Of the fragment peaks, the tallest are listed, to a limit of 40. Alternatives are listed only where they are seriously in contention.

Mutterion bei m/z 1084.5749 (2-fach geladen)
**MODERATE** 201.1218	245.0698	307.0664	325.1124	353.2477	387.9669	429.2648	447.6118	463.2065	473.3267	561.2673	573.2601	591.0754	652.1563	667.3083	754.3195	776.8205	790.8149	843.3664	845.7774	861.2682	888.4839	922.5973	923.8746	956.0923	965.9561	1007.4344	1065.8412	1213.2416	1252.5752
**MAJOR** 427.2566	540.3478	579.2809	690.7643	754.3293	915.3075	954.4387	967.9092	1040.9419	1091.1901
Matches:
#1 DLVVLLFETALLSSGFSLED	good, 90%
Formula: C100H158N20O33
Theoretical neutral mass: 2167.1300 Da
Matched intensity: 23%
Bond coverage: 5 of 19
Protein match: Heat shock protein HSP 90-beta (Hsp90ab1, P11499)
Residues: 653-672
Organism: Mus musculus
Residues the ladder does not order: D1-V4, L6-L11, L12-S13, S14-F16, S17-D20
Explained peaks: a2+ 201.1218 | b4+ 427.2566 | y4+ 463.2065 | b5+ 540.3478 | y7+ 754.3293 | y9+ 954.4387

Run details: Source species: Mus musculus. Sample details: material: pancreas; extract: endogenous peptide extract. Keep in mind that nobody digested this sample with a protease before measuring it. Measurements were performed with timsTOF HT as the instrument.